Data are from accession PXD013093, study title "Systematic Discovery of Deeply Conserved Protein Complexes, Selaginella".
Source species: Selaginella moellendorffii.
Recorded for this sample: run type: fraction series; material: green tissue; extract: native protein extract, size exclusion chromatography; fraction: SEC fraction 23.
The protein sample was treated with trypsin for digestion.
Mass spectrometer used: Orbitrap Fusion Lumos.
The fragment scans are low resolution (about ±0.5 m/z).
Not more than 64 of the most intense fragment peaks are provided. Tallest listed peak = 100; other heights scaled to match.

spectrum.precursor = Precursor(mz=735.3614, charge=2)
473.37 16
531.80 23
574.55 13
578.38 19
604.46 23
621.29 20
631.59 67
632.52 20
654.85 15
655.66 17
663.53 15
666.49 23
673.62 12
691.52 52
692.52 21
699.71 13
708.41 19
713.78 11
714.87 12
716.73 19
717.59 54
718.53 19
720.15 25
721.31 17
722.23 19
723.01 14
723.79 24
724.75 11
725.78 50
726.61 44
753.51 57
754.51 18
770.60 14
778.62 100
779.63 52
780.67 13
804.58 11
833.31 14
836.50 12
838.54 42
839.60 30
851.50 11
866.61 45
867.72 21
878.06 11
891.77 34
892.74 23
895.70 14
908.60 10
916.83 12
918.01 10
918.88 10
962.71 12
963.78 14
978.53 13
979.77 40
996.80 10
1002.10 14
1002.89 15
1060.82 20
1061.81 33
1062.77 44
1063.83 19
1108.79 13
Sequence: FDVELLSW[+31.9898]DSVK, 35%
Explained peaks:
* 473.37 = b4-H2O
* 604.46 = b5
* 666.49 = y5
* 717.59 = b6
* 718.53 = b6 isotope
* 753.51 = y6
* 754.51 = y6 isotope
* 804.58 = b7
* 866.61 = y7
* 867.72 = y7 isotope
* 979.77 = y8
* 1108.79 = y9